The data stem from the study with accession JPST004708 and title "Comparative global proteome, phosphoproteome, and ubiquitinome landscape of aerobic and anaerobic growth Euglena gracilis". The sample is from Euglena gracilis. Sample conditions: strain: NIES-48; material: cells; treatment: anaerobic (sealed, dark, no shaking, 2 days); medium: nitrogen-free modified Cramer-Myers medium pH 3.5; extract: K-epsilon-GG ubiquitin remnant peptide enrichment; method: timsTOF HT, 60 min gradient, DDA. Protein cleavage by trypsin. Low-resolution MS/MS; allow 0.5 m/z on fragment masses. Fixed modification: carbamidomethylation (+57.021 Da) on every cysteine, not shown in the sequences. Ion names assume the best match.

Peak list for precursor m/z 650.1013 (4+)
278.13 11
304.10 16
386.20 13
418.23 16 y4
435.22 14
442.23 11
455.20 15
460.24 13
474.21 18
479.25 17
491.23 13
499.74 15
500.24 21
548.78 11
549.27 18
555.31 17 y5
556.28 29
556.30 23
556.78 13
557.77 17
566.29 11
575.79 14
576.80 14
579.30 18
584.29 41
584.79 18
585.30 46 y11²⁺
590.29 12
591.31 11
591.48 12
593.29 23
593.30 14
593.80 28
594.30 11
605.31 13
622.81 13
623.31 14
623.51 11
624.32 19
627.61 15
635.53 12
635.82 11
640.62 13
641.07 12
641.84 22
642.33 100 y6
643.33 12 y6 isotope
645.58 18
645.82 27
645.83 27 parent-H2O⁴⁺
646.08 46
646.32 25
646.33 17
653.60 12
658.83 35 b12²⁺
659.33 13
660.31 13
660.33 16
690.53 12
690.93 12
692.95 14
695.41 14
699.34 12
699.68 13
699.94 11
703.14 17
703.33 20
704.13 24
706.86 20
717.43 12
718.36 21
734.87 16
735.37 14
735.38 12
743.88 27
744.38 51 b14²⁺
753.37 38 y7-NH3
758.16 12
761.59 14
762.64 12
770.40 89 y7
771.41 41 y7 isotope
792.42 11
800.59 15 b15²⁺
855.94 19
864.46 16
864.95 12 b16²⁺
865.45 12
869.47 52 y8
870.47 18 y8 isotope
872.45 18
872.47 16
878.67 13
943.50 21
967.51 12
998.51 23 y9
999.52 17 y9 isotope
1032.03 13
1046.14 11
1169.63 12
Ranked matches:
1. EIKNGRLAMTAMLGLEVQSHITGK [50%]
2. EIKNGRLAMTAMLGLEVQSHLTGK [50%]
These differ only by I and L, which have the same mass.
Observed mass: 2596.376 Da